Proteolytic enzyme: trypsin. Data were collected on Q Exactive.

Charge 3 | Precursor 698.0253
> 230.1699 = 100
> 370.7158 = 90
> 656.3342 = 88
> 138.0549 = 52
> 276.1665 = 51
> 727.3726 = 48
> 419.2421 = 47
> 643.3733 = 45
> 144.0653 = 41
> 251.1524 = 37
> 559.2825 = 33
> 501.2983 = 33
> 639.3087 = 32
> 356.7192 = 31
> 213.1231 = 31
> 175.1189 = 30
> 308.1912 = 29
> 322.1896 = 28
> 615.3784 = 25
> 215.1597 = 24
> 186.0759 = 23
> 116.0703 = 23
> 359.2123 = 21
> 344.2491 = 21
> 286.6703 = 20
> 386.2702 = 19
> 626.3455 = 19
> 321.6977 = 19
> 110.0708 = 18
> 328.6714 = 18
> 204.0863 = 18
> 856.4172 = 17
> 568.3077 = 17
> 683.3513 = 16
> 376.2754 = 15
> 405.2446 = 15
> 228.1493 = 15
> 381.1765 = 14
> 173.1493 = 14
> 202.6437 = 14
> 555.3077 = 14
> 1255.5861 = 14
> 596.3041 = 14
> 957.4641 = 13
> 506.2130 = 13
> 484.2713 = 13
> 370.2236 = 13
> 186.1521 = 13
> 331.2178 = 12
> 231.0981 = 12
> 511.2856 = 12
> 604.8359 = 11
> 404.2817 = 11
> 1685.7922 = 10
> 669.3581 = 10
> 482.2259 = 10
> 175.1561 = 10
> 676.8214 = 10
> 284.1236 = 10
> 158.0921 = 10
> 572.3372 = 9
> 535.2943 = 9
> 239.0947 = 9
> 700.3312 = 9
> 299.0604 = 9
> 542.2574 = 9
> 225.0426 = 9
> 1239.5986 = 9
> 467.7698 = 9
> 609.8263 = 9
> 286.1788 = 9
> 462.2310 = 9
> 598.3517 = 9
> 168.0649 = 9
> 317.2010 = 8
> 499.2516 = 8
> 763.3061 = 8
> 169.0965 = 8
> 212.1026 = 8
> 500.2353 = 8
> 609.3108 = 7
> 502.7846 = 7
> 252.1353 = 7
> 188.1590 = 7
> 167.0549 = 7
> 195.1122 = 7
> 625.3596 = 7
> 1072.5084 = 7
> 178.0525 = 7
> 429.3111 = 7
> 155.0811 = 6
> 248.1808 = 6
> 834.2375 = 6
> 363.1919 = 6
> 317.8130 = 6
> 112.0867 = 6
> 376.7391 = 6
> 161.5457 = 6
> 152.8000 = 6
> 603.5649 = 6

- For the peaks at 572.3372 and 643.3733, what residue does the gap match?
  The two peaks differ by 71.0361; this matches alanine (A), residue mass 71.0371.

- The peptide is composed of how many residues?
  18 residues long.

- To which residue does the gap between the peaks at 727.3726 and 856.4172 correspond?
  Between the peaks lies a gap of 129.0446, matching glutamate (E), for which the residue mass is 129.0426.

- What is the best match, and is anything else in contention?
  (tmt)-RN(deam)AAPPPSNTEAPPGETR [firm]

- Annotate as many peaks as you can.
  175.1189 is y1, 276.1665 is y2, 462.2310 is y4, 559.2825 is y5, 656.3342 is y6, 328.6714 is y6 2+, 727.3726 is y7, 856.4172 is y8, 957.4641 is y9, 1255.5861 is y12, 676.8214 is y13 2+, 386.2702 is b1, 501.2983 is b2, 251.1524 is b2 2+, 572.3372 is b3, 286.6703 is b3 2+, 643.3733 is b4, 322.1896 is b4 2+, 370.7158 is b5 2+, 419.2421 is b6 2+, 467.7698 is b7 2+, 511.2856 is b8 2+, 568.3077 is b9 2+, 683.3513 is b11 2+, 158.0921 is y1-NH3, 542.2574 is y5-NH3, 639.3087 is y6-NH3, 484.2713 is b2-NH3, 555.3077 is b3-NH3, 625.3596 is b4-H2O, 626.3455 is b4-NH3, 609.8263 is b10-H2O 2+, 615.3784 is a4, 155.0811 is PG internal, 169.0965 is AP internal, 195.1122 is PP internal, 231.0981 is TE internal, 252.1353 is PPG internal, 284.1236 is PGE internal, 381.1765 is PPGE internal, 482.2259 is PPGET internal, 112.0867 is R-NH3 immonium, 230.1699 is tag ion

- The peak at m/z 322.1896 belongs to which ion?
  The ion at m/z 322.1896 is b4 2+, corresponding to the first 4 residues (RNAA), charge 2+.

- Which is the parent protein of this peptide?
  ATP-dependent RNA helicase DDX24 (DDX24, Q9GZR7), residues 261 to 278.

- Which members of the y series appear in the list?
  y1, y2, y4, y5, y6, y7, y8, y9, y12 and y13.

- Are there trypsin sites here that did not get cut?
  1, namely after R1.